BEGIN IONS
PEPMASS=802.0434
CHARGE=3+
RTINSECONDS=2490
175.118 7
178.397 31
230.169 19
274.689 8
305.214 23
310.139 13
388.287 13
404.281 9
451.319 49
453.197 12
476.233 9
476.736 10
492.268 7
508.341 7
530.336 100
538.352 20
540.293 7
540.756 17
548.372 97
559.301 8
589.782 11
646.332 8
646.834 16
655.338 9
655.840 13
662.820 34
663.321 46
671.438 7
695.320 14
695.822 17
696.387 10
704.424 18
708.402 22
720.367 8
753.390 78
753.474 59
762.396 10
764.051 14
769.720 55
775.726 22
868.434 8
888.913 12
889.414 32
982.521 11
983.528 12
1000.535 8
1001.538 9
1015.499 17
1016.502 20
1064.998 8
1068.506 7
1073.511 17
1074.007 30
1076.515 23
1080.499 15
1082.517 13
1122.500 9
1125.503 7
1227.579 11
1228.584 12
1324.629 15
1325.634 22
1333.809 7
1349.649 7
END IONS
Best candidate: [+304.2071]-RS[+79.9663]PPEEPPDFC[+57.0215]C[+57.0215]PK[+304.2071] [0.90]
Modified residues: a TMTpro tag on the N-terminus, phosphorylation on S2, carbamidomethylation on C11, carbamidomethylation on C12 and a TMTpro tag on K14
Elemental formula: C89[13C]14H161N22[15N]4O33PS2
Monoisotopic mass: 2403.1250 Da
Share of listed intensity explained: 51%
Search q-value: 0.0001
Neutral mass: 2403.108 Da
Residues the ladder does not order: R1-S2, P3-E5, P8-D9
Peak assignments: 274.689 = y2^2+, 305.214 = cleaved tag, 310.139 = internal PPD, 451.319 = y1, 453.197 = internal PPEE, 476.233 = b5^2+, 476.736 = b5^2+ isotope, 530.336 = b2-H3PO4, 540.293 = b7-H3PO4^2+, 540.756 = b6^2+, 548.372 = y2, 646.332 = b9-H3PO4^2+, 662.820 = y8^2+, 663.321 = y8^2+ isotope, 695.320 = b9^2+, 695.822 = b9^2+ isotope, 708.402 = y3, 868.434 = y4, 888.913 = y12^2+, 982.521 = b6-H3PO4, 983.528 = b6-H3PO4 isotope, 1015.499 = y5, 1016.502 = y5 isotope, 1080.499 = b6, 1227.579 = y7, 1228.584 = y7 isotope, 1324.629 = y8, 1325.634 = y8 isotope

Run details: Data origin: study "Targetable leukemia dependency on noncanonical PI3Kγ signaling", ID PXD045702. The biological material was derived from Homo sapiens. Experimental condition: extract: phosphopeptide enrichment (Fe-NTA). Protein digestion was performed with trypsin. Peptides were fragmented with HCD and the spectra were recorded on Orbitrap Fusion Lumos.